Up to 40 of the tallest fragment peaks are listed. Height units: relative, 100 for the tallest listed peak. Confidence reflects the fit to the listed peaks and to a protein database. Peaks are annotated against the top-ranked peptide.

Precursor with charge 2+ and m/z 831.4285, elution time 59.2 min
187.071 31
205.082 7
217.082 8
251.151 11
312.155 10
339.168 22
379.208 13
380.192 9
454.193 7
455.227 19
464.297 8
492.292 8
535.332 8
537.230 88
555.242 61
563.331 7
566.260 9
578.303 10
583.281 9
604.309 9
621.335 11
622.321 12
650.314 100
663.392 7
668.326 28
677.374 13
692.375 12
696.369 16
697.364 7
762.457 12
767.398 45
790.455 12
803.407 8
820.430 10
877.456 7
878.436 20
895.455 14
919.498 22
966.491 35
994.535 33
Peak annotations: {"205.08": "y2", "455.23": "y4", "583.28": "y5", "696.37": "y6", "994.54": "y9", "339.17": "b3", "454.19": "b4", "555.24": "b5", "668.33": "b6", "767.40": "b7", "895.46": "b8", "966.49": "b9", "187.07": "y2-H2O", "566.26": "y5-NH3", "537.23": "b5-H2O", "650.31": "b6-H2O", "878.44": "b8-NH3", "217.08": "int(DT)", "251.15": "int(HI)", "379.21": "int(IQH)", "380.19": "int(HIE)", "492.29": "int(IQHI)"}
Match: (pyro)-QNLDTIVQAIQHIEG
Posterior probability: 99%
Alternative assignments: nothing close
Formula: C72H116N20O25; Theoretical neutral mass: 1660.8420 Da; Share of listed intensity explained: 76%; From protein: Transcription factor AP-4 (TFAP4, Q01664); Residues: 267-281

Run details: The sample was taken from Homo sapiens. Method used for fragmentation: HCD.